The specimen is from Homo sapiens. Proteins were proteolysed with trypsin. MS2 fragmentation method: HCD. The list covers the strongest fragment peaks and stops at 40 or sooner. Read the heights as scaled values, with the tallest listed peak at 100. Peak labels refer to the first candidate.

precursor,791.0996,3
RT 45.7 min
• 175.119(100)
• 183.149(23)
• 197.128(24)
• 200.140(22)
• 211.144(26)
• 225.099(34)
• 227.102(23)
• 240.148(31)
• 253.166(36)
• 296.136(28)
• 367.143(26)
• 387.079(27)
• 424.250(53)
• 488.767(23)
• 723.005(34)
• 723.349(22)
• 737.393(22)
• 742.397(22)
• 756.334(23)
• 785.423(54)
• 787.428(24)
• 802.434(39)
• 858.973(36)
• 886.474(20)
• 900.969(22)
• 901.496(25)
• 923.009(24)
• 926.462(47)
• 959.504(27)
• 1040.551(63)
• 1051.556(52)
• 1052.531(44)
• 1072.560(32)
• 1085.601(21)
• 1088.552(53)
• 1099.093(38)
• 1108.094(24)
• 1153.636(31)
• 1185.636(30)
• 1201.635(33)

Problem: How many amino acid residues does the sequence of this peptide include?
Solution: 19 residues in total.

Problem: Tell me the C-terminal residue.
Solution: Arginine, R.

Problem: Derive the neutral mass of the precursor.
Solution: 2370.277 Da, which is the difference m/z − 1.00728 multiplied by 3.

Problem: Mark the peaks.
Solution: 175.119 is y1, 1040.551 is b9, 785.423 is prec-NH3+++, 1088.552 is y8-NH3, 424.250 is y6++, 1051.556 is y17++, 802.434 is y13++, 1099.093 is b18++, 858.973 is y14++, 253.166 is b2-NH3, 1201.635 is y9-NH3, 1153.636 is b10, 959.504 is y7-NH3, 923.009 is y15++, 488.767 is y7++

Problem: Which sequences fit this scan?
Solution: IREQQLSANIIEELRQFQR (99%)

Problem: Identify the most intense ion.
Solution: You are looking at y1 at m/z 175.119, which corresponds to the last residue (R), charge 1+.

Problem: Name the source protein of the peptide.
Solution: Sushi repeat-containing protein SRPX2 (SRPX2, O60687), residues 392 to 410.

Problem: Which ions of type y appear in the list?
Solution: y1, y6, y7, y13, y14, y15 and y17.